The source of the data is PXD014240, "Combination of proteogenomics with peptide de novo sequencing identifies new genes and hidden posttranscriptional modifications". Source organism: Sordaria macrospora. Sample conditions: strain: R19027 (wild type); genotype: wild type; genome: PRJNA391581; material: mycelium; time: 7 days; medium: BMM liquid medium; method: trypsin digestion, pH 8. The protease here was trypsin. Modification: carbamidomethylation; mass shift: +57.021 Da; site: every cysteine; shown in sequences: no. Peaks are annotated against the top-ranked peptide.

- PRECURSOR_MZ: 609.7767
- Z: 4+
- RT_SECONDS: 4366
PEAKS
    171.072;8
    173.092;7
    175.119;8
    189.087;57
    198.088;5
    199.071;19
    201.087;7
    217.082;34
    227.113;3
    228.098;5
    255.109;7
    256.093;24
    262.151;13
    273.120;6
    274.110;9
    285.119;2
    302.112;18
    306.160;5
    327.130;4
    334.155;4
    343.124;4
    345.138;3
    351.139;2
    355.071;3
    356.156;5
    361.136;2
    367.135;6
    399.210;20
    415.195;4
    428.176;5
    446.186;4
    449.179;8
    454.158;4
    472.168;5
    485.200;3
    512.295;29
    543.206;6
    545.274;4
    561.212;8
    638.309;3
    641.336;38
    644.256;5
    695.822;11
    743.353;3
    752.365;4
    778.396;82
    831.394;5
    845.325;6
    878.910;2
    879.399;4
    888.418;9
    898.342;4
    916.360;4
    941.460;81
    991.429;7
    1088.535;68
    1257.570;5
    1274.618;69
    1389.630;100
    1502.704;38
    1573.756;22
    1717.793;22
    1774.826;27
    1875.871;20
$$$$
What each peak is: 175.119: y1 +R, 262.151: y2 +S, 399.210: y3 +H, 512.295: y4 +L, 641.336: y5 +E, 778.396: y6 +H, 941.460: y7 +Y, 1088.535: y8 +F, 1274.618: y9 +W, 1389.630: y10 +D, 1502.704: y11 +I, 1573.756: y12 +A, 1717.793: y14 +GS, 1774.826: y15 +G, 1875.871: y16 +T, 217.082: b2 +DT, 361.136: b4 +GS, 561.212: b6 +EA, 1257.570: y9-NH3, 743.353: y11-NH3²⁺, 878.910: y15-H2O²⁺, 879.399: y15-NH3²⁺, 199.071: b2-H2O, 256.093: b3-H2O, 343.124: b4-H2O, 472.168: b5-H2O, 543.206: b6-H2O, 644.256: b7-H2O, 845.325: b10-H2O, 916.360: b11-H2O, 189.087: a2, 173.092: AT internal, 201.087: EA internal, 273.120: GGSA internal, 302.112: DW internal, 306.160: WF-CO internal, 334.155: WF internal, 345.138: GSEA internal, 415.195: IDW internal, 449.179: DWF internal
Best hit: DTGSEATGGSAIDWFYHELHSR
Reliability: 0.99
Mods: none; Calculated monoisotopic mass: 2435.0778 Da; Matched intensity: 88%; Bond coverage: 17 of 21; Source protein: Inactive metallocarboxypeptidase ECM14 (SMACR_07026, A0A8S8ZTP8); Position in protein: 451-472; Neutral mass: 2435.078 Da